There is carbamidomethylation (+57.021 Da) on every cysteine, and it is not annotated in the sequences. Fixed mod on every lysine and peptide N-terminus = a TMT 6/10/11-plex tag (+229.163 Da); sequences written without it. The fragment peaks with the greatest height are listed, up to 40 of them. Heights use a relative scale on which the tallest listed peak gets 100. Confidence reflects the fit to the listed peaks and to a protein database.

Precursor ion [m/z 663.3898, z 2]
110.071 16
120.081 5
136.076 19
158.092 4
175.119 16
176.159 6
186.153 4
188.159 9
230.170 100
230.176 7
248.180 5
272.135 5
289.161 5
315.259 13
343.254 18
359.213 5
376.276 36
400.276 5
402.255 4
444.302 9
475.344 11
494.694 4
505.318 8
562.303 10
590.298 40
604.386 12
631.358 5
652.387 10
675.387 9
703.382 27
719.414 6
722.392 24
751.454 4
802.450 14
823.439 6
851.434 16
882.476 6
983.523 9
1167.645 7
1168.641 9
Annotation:
376.276 → y1
475.344 → y2
604.386 → y3
719.414 → y4
882.476 → y5
983.523 → y6
343.254 → b1
444.302 → b2
722.392 → b4
851.434 → b5
315.259 → a1
823.439 → a5
136.076 → immonium Y
230.170 → cleaved tag
Assignment: LTYDEVK [99%]
Modified residues: only the fixed ones; Molecular formula: C55[13C]8H102N10[15N]2O18; Precursor error: +0.5 ppm; Explained intensity: 54%; Cleavages seen: 6 of 6; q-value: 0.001; Taxon: Sus scrofa; Order taken from the database: none

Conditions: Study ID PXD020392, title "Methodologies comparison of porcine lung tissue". Taxonomy: Sus scrofa domesticus. Conditions of this sample: material: lung tissue; tmt mix: control and hydrogen sulfide inhalation lung samples; fraction: fraction 4. Peptides were produced with trypsin as the protease. Recorded with HCD fragmentation (instrument: Orbitrap Fusion Lumos).